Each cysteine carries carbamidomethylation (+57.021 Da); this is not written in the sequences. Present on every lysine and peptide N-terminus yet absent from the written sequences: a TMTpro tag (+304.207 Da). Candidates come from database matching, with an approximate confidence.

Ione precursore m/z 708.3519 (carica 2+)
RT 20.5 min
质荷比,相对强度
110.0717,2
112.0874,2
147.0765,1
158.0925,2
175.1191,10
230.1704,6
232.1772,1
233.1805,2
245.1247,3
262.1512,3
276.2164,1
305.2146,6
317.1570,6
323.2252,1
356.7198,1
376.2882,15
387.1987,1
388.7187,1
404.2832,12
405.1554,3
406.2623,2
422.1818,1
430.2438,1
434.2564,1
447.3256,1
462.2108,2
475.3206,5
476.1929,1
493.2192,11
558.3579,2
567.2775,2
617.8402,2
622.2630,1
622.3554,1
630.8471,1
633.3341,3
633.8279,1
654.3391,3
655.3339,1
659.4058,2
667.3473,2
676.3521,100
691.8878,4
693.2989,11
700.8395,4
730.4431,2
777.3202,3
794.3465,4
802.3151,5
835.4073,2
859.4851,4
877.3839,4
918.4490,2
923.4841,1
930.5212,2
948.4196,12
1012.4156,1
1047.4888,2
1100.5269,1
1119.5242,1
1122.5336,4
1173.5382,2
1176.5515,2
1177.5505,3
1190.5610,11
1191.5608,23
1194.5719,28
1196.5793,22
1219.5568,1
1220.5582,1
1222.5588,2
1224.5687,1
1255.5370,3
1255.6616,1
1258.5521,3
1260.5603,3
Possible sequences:
  VAM[Oxidation]TAEACSR: 99%
Molecular formula: C50[13C]7H99N15[15N]2O20S2
Monoisotopic mass: 1414.6869 Da
Explained intensity: 56%
Organism: Homo sapiens
Measured neutral mass: 1414.689 Da
Order taken from the database: none
Assignments:
112.0874 immonium R-NH3
158.0925 y1-NH3+
175.1191 y1+
245.1247 y2-NH3+
262.1512 y2+
305.2146 whole tag
376.2882 a1+
404.2832 b1+
405.1554 y3-NH3+
422.1818 y3+
447.3256 a2+
475.3206 b2+
476.1929 y4-NH3+
493.2192 y4+
558.3579 b3-CH4SO+
622.2630 y5+
622.3554 b3+
659.4058 b4-CH4SO+
676.3521 prec-CH4SO++
693.2989 y6+
730.4431 b5-CH4SO+
777.3202 y7-NH3+
794.3465 y7+
859.4851 b6-CH4SO+
877.3839 y8-CH4SO+
923.4841 b6+
930.5212 b7-CH4SO+
948.4196 y9-CH4SO+
1012.4156 y9+

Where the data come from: Cells lysed in strong lysis buffer, trypsin digestion, TMT labelling, glycopeptide enrichment with phenylboronic acid beads (glyco proteome), off-line pre-fractionation, nano-LC-MS/MS on Orbitrap (Q Exactive Plus / Exploris 480). The sample: organism: Homo sapiens; influenza A virus; strain: A549; material: cells; fraction: F13. Proteins were subjected to digestion with trypsin. The spectra were recorded with HCD fragmentation.